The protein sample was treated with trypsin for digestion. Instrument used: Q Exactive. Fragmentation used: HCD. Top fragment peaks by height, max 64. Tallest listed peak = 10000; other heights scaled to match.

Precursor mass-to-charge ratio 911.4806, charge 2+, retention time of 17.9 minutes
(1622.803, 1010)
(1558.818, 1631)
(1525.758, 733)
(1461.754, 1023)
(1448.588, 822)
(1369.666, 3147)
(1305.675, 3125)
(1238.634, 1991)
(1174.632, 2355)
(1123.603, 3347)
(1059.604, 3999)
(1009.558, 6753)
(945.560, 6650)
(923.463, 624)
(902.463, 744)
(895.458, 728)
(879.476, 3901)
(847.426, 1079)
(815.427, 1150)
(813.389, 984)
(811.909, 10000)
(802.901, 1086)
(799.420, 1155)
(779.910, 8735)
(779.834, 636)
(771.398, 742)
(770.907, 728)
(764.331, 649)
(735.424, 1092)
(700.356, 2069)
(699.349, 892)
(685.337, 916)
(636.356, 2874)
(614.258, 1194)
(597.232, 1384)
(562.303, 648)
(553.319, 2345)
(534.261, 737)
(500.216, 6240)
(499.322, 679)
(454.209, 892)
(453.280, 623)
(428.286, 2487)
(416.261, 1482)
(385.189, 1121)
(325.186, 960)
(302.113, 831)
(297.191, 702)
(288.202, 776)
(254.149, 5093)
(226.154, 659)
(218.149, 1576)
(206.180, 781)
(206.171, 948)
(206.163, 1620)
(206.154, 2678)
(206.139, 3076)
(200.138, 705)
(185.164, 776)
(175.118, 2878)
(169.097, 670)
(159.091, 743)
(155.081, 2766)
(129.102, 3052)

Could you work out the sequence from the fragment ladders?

The neutral mass of the precursor (m/z 911.4806, 2+) is 1820.947 Da.

Stepping through the y ions from the C-terminus, beginning from water plus a proton (19.018):
y1 175.118: +156.100 = R
y2 288.202: +113.084 = L/I
y3 416.261: +128.059 = Q
y4 553.319: +137.058 = H
y5 700.356: +147.037 = M(+15.99)
y6 799.420: +99.064 = V
y8 1009.558: +210.138 = a gap, perhaps L/I + P
y9 1123.603: +114.045 = N
y10 1238.634: +115.031 = D
y11 1369.666: +131.032 = M
y 1525.758: +156.092 = a gap, perhaps R, or G + V
y 1622.803: +97.045 = P
Intact peptide (MH+) less the final y ion: 199.15 = a gap, perhaps A + K

In the b series, reading runs from the N-terminus and begins at a proton (1.007):
b2 200.138: +199.131 = a gap, perhaps A + K
b3 297.191: +97.053 = P
b 453.280: +156.089 = a gap, perhaps R, or G + V
b 699.349: +246.069 = a gap, perhaps D + M
b 813.389: +114.040 = N

That gives (199.131 Da)P(156.089 Da)MDN(210.138 Da)VM[Oxidation]HQLR; these steps do not settle the rest. Each L may be isoleucine.

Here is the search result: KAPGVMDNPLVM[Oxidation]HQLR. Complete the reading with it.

KA accounts for the 199.131 gap (calc. 199.132).
GV accounts for the 156.089 gap (calc. 156.090).
PL accounts for the 210.138 gap (calc. 210.137).
The peptide's calculated mass is 1820.939 Da.

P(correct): 90%
Peaks accounted for: y14²⁺ = 811.91, y14-CH4SO²⁺ = 779.91, y8 = 1009.56, y8-CH4SO = 945.56, internal PGVMD = 500.22, internal PGV = 254.15, y9-CH4SO = 1059.60, precursor-CH4SO²⁺ = 879.48, y9 = 1123.60, y11 = 1369.67, y11-CH4SO = 1305.68, y1 = 175.12, y5-CH4SO = 636.36, y10-CH4SO = 1174.63, y4 = 553.32, y5 = 700.36, y10 = 1238.63, y14-CH4SO = 1558.82, y3 = 416.26, internal PGVMDN = 614.26, y6 = 799.42, y15-CH4SO²⁺ = 815.43, internal PGVM = 385.19, y6-CH4SO = 735.42, y14-H2O²⁺ = 802.90, y15²⁺ = 847.43, y13-CH4SO = 1461.75, y14 = 1622.80, b8 = 813.39, internal NPL = 325.19, y11²⁺ = 685.34, b7 = 699.35, y2 = 288.20, precursor-H2O²⁺ = 902.46, y13 = 1525.76, b2 = 200.14, b3 = 297.19, y9²⁺ = 562.30, b5 = 453.28